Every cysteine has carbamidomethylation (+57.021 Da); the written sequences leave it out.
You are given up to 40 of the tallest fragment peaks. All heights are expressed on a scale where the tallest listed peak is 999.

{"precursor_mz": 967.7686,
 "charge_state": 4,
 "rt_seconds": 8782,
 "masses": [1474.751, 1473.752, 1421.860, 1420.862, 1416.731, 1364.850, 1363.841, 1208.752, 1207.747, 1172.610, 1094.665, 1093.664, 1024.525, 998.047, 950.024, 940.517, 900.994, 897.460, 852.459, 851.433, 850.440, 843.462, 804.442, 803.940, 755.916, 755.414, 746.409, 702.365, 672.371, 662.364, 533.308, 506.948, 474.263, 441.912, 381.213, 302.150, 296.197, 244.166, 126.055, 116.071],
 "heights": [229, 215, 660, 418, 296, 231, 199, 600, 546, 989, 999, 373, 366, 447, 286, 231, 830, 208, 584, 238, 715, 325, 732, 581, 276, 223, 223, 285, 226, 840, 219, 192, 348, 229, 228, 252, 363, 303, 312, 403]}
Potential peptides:
1. GPYPPGPLAPPQPFGPGFVPPPPPPPYGPGRIPPPPPAP (confidence 90%)
Mass error: +2.9 ppm
Share of listed intensity explained: 46%
Cleavages seen: 12 of 38
Protein match: Submaxillary gland androgen-regulated protein 3B (SMR3B, P02814)
Protein positions: 28-66
Species: Homo sapiens
Peaks accounted for: 116.071 (y1), 381.213 (y4), 672.371 (y7), 755.414 (y15++), 803.940 (y16++), 852.459 (y17++), 900.994 (y18++), 998.047 (y20++), 850.440 (b9), 1172.610 (b12), 1416.731 (b14), 1473.752 (b15), 302.150 (int(PFG)), 533.308 (int(PPGPLA)), 755.916 (y15++ 13C), 804.442 (y16++ 13C), 1474.751 (b15 13C)

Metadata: Taxonomy: Homo sapiens. Experimental condition: material: stimulated saliva; extract: LysC and trypsin digest; method: nano-LC C18 reversed phase, Q Exactive HF, top12 DDA HCD. Method used for fragmentation: HCD.